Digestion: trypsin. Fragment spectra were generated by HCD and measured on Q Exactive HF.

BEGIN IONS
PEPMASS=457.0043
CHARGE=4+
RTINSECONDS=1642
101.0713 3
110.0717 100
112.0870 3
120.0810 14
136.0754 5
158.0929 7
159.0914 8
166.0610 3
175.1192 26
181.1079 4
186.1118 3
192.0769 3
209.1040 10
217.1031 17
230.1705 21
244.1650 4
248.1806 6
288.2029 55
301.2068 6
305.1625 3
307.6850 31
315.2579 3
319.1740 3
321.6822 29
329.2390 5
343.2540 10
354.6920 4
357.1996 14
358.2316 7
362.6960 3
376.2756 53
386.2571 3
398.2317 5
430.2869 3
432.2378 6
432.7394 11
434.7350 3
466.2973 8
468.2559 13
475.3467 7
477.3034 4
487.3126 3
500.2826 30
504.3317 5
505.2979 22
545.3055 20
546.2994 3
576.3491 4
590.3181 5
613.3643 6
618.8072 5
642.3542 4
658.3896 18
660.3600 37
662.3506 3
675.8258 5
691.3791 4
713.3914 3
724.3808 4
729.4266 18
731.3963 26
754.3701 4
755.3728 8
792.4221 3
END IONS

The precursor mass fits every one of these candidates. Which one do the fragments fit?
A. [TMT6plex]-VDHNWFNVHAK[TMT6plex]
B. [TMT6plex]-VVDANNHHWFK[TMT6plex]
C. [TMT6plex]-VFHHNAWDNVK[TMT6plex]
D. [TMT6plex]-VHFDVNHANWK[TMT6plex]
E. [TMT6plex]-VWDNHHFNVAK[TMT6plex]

Which one? C, [TMT6plex]-VFHHNAWDNVK[TMT6plex]. Per candidate, the matched b and y ions number 3 for A, 2 for B, 8 for C, 4 for D and 2 for E.

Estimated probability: 98%
What each peak is: 110.07 [immonium H], 120.08 [immonium F], 159.09 [immonium W], 230.17 [whole tag], 329.24 [b1], 376.28 [y1], 432.74 [b5++], 468.26 [b6++], 475.35 [y2], 613.36 [b3], 618.81 [b8++], 675.83 [b9++]
Likely interfering peptide: [TMT6plex]-QFHAILQER, charge 3, m/z 457.60; its peaks: 175.12 [y1], 505.30 [b2], 545.31 [y4], 642.35 [b3], 658.39 [y5], 713.39 [b4], 729.43 [y6]